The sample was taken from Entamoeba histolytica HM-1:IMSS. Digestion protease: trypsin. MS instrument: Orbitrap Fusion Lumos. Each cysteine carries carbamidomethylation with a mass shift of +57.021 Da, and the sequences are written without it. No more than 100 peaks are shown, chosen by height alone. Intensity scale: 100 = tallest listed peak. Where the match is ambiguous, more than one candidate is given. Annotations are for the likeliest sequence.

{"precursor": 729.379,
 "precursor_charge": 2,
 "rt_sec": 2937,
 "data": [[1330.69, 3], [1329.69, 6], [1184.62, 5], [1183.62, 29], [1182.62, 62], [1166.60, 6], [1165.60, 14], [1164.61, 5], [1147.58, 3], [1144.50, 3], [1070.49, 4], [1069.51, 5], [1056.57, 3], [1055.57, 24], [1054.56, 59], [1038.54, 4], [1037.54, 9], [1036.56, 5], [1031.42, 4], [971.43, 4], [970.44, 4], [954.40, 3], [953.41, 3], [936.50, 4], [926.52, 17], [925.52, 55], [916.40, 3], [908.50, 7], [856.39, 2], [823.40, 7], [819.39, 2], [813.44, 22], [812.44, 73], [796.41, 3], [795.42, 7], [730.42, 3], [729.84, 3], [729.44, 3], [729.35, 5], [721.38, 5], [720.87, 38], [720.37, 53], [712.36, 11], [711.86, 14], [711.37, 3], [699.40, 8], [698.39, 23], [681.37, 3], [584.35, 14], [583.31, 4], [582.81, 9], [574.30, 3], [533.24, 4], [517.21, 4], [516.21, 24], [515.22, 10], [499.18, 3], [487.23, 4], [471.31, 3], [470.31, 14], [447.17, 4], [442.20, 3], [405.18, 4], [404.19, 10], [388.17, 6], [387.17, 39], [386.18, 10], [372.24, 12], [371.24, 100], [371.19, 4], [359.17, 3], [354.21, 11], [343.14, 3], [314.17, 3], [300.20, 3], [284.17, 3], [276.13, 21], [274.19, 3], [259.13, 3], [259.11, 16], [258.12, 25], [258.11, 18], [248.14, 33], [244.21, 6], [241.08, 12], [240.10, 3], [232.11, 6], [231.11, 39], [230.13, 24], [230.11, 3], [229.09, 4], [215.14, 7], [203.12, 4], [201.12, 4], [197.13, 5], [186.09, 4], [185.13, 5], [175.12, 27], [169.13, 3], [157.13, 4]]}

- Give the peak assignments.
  [(169.13, "internal VP-CO"), (175.12, "y1"), (197.13, "internal VP"), (229.09, "internal NN"), (230.11, "internal QE-CO"), (240.10, "internal QE-H2O"), (248.14, "a2"), (258.11, "internal QE"), (258.12, "b2-H2O"), (259.11, "b2-NH3"), (259.13, "b2-H2O 13C"), (274.19, "y2"), (276.13, "b2"), (343.14, "internal NNN"), (354.21, "y3-NH3"), (371.19, "internal QEL"), (371.24, "y3"), (372.24, "y3 13C"), (386.18, "b3-H2O"), (387.17, "b3-NH3"), (388.17, "b3-NH3 13C"), (404.19, "b3"), (405.18, "internal FQE"), (442.20, "internal NNNV"), (470.31, "y4"), (471.31, "y4 13C"), (515.22, "b4-H2O"), (516.21, "b4-NH3"), (517.21, "b4-NH3 13C"), (533.24, "b4"), (582.81, "y10-H2O++"), (583.31, "y10-H2O++ 13C"), (584.35, "y5"), (681.37, "y6-NH3"), (698.39, "y6"), (699.40, "y6 13C"), (720.37, "parent-H2O++"), (720.87, "parent-H2O++ 13C"), (721.38, "parent-H2O++ 13C2"), (795.42, "y7-NH3"), (812.44, "y7"), (813.44, "y7 13C"), (856.39, "b7-H2O"), (908.50, "y8-NH3"), (925.52, "y8"), (926.52, "y8 13C"), (970.44, "b8-H2O"), (971.43, "b8-NH3"), (1036.56, "y9-H2O"), (1037.54, "y9-NH3"), (1038.54, "y9-NH3 13C"), (1054.56, "y9"), (1055.57, "y9 13C"), (1056.57, "y9 13C2"), (1069.51, "b9-H2O"), (1070.49, "b9-NH3"), (1164.61, "y10-H2O"), (1165.60, "y10-NH3"), (1166.60, "y10-NH3 13C"), (1182.62, "y10"), (1183.62, "y10 13C"), (1184.62, "y10 13C2"), (1329.69, "y11"), (1330.69, "y11 13C")]

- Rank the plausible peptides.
  QFQELNNNVPVR
Confidence: 99%

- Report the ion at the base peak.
  The ion at m/z 371.24 is y3, corresponding to the last 3 residues (PVR), charge 1+.

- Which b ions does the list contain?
  b2, b3 and b4.

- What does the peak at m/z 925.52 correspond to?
  m/z 925.52 is identified as y8, representing the last 8 residues (LNNNVPVR), charge 1+.